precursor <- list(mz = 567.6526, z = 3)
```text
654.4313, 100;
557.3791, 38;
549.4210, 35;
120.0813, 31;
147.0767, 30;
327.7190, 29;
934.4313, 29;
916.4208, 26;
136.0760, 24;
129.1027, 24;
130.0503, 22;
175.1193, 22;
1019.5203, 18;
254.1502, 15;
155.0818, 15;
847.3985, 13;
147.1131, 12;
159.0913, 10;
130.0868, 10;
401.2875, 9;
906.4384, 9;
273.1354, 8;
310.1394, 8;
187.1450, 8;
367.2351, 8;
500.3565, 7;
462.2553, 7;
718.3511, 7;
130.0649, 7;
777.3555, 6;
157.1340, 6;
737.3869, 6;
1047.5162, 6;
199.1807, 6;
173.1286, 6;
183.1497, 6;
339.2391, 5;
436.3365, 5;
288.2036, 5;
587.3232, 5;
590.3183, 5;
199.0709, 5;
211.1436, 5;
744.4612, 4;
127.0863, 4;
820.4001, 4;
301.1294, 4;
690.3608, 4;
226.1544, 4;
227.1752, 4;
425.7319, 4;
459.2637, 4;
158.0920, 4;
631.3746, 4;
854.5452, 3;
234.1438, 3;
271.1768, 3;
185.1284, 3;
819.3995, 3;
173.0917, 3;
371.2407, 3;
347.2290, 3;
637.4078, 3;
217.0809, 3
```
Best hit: TLRESMESLPGVILR - confident, 99%
Modifications: none | Calculated mass: 1699.9291 Da | Protein: Putative TonB-dependent receptor (NITMOv2_0554, A0A0K2G7T3) | Residues: 155-169 | Protein's organism: Nitrospira moscoviensis | Stretches of unproven order: T1-R3, E4-M6
Explained peaks:
175.1193,y1
288.2036,y2
401.2875,y3
500.3565,y4
557.3791,y5
654.4313,y6
327.7190,y6 2+
854.5452,y8
371.2407,b3
718.3511,b6
847.3985,b7
934.4313,b8
1047.5162,b9
158.0920,y1-NH3
271.1768,y2-NH3
637.4078,y6-NH3
916.4208,b8-H2O
187.1450,a2
690.3608,a6
819.3995,a7
906.4384,a8
1019.5203,a9
127.0863,int. PG-CO
155.0818,int. PG
183.1497,int. LP-CO
199.0709,int. ES-H2O
199.1807,int. IL-CO
211.1436,int. LP
217.0809,int. ES
227.1752,int. IL
254.1502,int. PGV
367.2351,int. LPGV

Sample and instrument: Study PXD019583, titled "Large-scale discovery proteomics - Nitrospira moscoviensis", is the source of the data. Organism(s): Nitrospira moscoviensis. Sample conditions: strain: M-1; genome: NZ_CP011801.1; material: cells; medium: NOB mineral salts medium with nitrite; setting: membrane bioreactor, steady state; extract: membrane protein fraction (DDM solubilised). The protease used was trypsin. Recorded on Q Exactive.